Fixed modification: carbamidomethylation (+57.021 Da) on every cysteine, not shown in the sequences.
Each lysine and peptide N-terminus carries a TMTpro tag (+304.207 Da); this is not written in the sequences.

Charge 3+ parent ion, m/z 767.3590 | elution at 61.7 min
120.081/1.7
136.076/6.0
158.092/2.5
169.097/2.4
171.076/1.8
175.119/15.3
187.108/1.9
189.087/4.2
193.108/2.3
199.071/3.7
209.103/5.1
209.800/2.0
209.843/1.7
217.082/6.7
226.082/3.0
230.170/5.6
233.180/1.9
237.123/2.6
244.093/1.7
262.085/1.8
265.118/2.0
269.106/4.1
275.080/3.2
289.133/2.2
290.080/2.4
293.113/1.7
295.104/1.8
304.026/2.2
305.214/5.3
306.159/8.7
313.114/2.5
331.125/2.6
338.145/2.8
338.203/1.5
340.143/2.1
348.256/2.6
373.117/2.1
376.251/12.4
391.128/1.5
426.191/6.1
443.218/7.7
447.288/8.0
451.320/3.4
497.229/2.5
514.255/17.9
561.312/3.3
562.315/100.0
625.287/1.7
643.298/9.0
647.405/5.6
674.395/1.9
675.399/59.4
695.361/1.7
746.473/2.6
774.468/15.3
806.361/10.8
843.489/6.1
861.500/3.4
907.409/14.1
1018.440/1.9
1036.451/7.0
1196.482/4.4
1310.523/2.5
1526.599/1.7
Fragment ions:
ion	m/z
y1	175.119
y2	306.159
y3	443.218
y4	514.255
y5	643.298
y6	806.361
y7	907.409
y8	1036.451
y9	1196.482
y10	1310.523
y12	1526.599
b1	376.251
b2	447.288
b3	562.315
b4	675.399
b5	774.468
b6	861.500
y1-NH3	158.092
y2-NH3	289.133
y3-NH3	426.191
y4-NH3	497.229
y5-H2O	625.287
y8-H2O	1018.440
b6-H2O	843.489
a1	348.256
a4	647.405
a5	746.473
VS-H2O internal	169.097
VS internal	187.108
SE-CO internal	189.087
SE-H2O internal	199.071
AH internal	209.103
SE internal	217.082
EN-H2O internal	226.082
TY-CO internal	237.123
EN internal	244.093
CE-CO internal	262.085
TY internal	265.118
HM internal	269.106
NC internal	275.080
CE internal	290.080
YE internal	293.113
SEN-H2O internal	313.114
SEN internal	331.125
EAH internal	338.145
AHM internal	340.143
CET-H2O internal	373.117
CET internal	391.128
imm. Y	136.076
intact tag	305.214
Peptide matches:
#1 AADLVSENCETYEAHMR	confident, 99%
Modified residues: only the fixed ones; Calculated monoisotopic mass: 2299.0534 Da; Precursor mass error: +0.8 ppm; Cleavages seen: 16 of 16; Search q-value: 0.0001; Organism: Rattus norvegicus; Neutral mass: 2299.055 Da; Stretches of unproven order: none

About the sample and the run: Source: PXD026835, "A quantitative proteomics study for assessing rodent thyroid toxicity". Material from Rattus norvegicus was analysed. Conditions of this sample: strain: Wistar (RjHan:WI), male; material: liver; fraction: 2. The proteins underwent trypsin digestion. These are HCD spectra acquired on Q Exactive HF.